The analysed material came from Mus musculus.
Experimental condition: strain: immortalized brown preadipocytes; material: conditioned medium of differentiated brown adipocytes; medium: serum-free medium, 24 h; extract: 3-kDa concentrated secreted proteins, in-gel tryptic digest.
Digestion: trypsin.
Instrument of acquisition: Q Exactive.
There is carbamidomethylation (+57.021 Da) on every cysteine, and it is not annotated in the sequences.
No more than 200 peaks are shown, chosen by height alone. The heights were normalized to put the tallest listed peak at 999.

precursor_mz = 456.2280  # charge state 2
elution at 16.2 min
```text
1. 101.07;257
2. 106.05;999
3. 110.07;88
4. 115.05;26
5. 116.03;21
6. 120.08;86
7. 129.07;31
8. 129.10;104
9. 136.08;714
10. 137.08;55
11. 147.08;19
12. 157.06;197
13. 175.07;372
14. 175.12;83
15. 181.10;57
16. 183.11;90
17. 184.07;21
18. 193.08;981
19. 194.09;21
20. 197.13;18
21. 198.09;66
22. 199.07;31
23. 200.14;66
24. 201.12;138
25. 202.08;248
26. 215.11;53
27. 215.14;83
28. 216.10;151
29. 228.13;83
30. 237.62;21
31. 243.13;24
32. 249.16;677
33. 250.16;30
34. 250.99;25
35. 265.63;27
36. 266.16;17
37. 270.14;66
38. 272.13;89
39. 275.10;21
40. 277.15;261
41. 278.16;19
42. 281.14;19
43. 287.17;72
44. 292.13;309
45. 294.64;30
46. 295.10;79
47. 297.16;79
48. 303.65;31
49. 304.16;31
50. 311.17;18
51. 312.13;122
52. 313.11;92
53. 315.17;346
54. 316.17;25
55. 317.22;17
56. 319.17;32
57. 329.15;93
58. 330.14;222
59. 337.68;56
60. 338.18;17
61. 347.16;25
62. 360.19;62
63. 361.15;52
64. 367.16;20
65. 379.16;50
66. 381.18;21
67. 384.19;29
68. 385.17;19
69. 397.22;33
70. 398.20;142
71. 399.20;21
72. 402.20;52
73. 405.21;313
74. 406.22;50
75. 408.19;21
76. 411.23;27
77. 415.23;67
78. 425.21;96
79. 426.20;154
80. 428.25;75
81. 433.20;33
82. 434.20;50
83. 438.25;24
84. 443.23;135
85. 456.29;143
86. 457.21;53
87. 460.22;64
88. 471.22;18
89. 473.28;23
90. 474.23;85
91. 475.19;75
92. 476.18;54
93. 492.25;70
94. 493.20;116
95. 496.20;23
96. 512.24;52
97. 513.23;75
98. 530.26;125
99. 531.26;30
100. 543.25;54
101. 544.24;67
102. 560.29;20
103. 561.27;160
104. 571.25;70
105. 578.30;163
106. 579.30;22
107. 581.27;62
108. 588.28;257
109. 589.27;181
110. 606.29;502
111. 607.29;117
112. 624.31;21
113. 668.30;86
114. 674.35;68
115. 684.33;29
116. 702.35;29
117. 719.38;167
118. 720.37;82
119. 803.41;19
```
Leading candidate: IYQSNISS
P(correct): 99%
Chemical formula: C39H62N10O15
Matched intensity: 68%
Organism: Mus musculus
Assignments:
immonium Q: 101.07
y1: 106.05
immonium Y: 136.08
immonium Y iso1: 137.08
y2-18: 175.07
int IS-18: 183.11
int SN-18: 184.07
y2: 193.08
y2 iso1: 194.09
int QS-18: 198.09
int NI-28: 200.14
int IS: 201.12
int SN: 202.08
int QS: 216.10
int NI: 228.13
a2: 249.16
a2 iso1: 250.16
b2: 277.15
b2 iso1: 278.16
int YQ: 292.13
int SNI-18: 297.16
int QSN-18: 312.13
int SNI: 315.17
int SNI iso1: 316.17
int QSN: 330.14
int YQS-18: 361.15
int YQS: 379.16
y4-18: 402.20
b3: 405.21
b3 iso1: 406.22
int QSNI: 443.23
b4-18: 474.23
b4: 492.25
int YQSN: 493.20
a5: 578.30
a5 iso1: 579.30
b5-18: 588.28
b5-17: 589.27
b5: 606.29
b5 iso1: 607.29
b6-17: 702.35
b6: 719.38